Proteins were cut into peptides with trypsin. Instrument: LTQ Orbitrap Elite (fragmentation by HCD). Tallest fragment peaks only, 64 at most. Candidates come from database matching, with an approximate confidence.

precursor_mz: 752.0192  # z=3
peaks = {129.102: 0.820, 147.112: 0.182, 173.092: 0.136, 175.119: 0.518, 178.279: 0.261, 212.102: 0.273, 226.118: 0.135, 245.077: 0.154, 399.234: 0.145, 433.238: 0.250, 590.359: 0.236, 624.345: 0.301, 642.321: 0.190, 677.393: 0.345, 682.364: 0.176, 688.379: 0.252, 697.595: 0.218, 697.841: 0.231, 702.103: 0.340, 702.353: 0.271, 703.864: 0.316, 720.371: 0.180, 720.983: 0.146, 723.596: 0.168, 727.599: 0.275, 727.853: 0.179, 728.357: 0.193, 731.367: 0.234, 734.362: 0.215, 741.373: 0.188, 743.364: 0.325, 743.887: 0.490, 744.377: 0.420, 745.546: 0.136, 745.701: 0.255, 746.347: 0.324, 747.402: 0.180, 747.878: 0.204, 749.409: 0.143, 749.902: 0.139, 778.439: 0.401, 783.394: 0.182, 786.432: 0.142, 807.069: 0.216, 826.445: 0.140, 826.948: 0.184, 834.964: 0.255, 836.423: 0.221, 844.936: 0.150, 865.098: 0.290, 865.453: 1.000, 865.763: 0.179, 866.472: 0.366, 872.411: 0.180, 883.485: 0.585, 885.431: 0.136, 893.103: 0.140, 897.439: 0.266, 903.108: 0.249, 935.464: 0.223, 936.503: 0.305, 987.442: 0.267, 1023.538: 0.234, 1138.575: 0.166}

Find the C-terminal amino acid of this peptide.
R, that is, arginine.

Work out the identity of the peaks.
y1 = 175.12 | b4 = 399.23 | y8^2+ = 433.24 | y5 = 590.36 | b7 = 642.32 | y6 = 677.39 | b8 = 743.36 | p-17^3+ = 746.35 | y7 = 778.44 | b9 = 872.41 | y9 = 936.50 | b10 = 987.44 | y10 = 1023.54 | y11 = 1138.58

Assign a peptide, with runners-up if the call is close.
KGNVAGDTEDEDSASTSSSLKR
ID confidence: 99%